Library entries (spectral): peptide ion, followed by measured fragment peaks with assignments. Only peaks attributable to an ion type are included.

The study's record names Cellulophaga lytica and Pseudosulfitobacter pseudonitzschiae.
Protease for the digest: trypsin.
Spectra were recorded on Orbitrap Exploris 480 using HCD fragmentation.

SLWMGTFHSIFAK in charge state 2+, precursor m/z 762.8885
m/z: 110.071 Int.: 48 = immonium H
m/z: 120.081 Int.: 99 = immonium F
m/z: 129.102 Int.: 141 = y1-H2O
m/z: 130.086 Int.: 49 = y1-NH3
m/z: 147.113 Int.: 112 = y1
m/z: 159.092 Int.: 1000 = immonium W
m/z: 173.128 Int.: 352 = a2
m/z: 201.124 Int.: 133 = b2
m/z: 218.150 Int.: 102 = y2
m/z: 365.221 Int.: 112 = y3
m/z: 387.203 Int.: 288 = b3
m/z: 478.299 Int.: 39 = y4
m/z: 504.263 Int.: 118 = y9++
m/z: 565.337 Int.: 144 = y5
m/z: 569.792 Int.: 122 = y10++
m/z: 653.817 Int.: 54 = y11-H2O++
m/z: 654.316 Int.: 250 = b11++
m/z: 662.829 Int.: 248 = y11++
m/z: 702.396 Int.: 147 = y6
m/z: 719.360 Int.: 44 = y12++
m/z: 753.880 Int.: 33 = precursor-H2O++
m/z: 849.462 Int.: 109 = y7
m/z: 950.508 Int.: 100 = y8
m/z: 989.519 Int.: 69 = y9-H2O
m/z: 1007.533 Int.: 682 = y9
m/z: 1047.467 Int.: 33 = b9
m/z: 1120.547 Int.: 45 = y10-H2O
m/z: 1138.572 Int.: 522 = y10
m/z: 1142.531 Int.: 35 = b10-H2O
m/z: 1306.622 Int.: 30 = y11-H2O
m/z: 1307.611 Int.: 48 = b11
m/z: 1324.653 Int.: 174 = y11
Chance of being right: 99%

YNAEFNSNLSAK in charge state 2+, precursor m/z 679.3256
m/z: 120.081 Int.: 82 = immonium F
m/z: 129.103 Int.: 211 = y1-H2O
m/z: 130.086 Int.: 71 = y1-NH3
m/z: 136.076 Int.: 1000 = immonium Y
m/z: 147.113 Int.: 121 = y1
m/z: 201.123 Int.: 290 = y2-NH3
m/z: 250.119 Int.: 88 = a2
m/z: 261.087 Int.: 148 = b2-NH3
m/z: 278.114 Int.: 574 = b2
m/z: 305.181 Int.: 153 = y3
m/z: 349.151 Int.: 226 = b3
m/z: 461.170 Int.: 55 = b4-NH3
m/z: 532.310 Int.: 71 = y5
m/z: 619.341 Int.: 221 = y6
m/z: 733.385 Int.: 359 = y7
m/z: 863.424 Int.: 71 = y8-NH3
m/z: 880.455 Int.: 670 = y8
m/z: 1009.494 Int.: 370 = y9
m/z: 1080.533 Int.: 667 = y10
m/z: 1194.580 Int.: 128 = y11
Chance of being right: 99%

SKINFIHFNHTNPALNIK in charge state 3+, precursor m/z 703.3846
m/z: 110.071 Int.: 255 = immonium H
m/z: 120.081 Int.: 119 = immonium F
m/z: 129.102 Int.: 1000 = y1-H2O
m/z: 147.113 Int.: 214 = y1
m/z: 216.134 Int.: 323 = b2
m/z: 260.198 Int.: 87 = y2
m/z: 311.210 Int.: 97 = b3-H2O
m/z: 329.222 Int.: 128 = b3
m/z: 374.239 Int.: 109 = y3
m/z: 655.416 Int.: 214 = y6
m/z: 697.387 Int.: 92 = precursor-H2O+++
m/z: 697.710 Int.: 144 = precursor-NH3+++
m/z: 727.374 Int.: 106 = b12++
m/z: 759.921 Int.: 99 = y13++
m/z: 769.467 Int.: 110 = y7
m/z: 811.425 Int.: 105 = b14++
m/z: 833.451 Int.: 157 = y14++
m/z: 870.517 Int.: 172 = y8
m/z: 881.960 Int.: 127 = y15-NH3++
m/z: 890.472 Int.: 337 = y15++
m/z: 924.981 Int.: 128 = b16++
m/z: 938.502 Int.: 94 = y16-NH3++
m/z: 947.012 Int.: 418 = y16++
m/z: 1220.641 Int.: 88 = b10-H2O
Chance of being right: 99%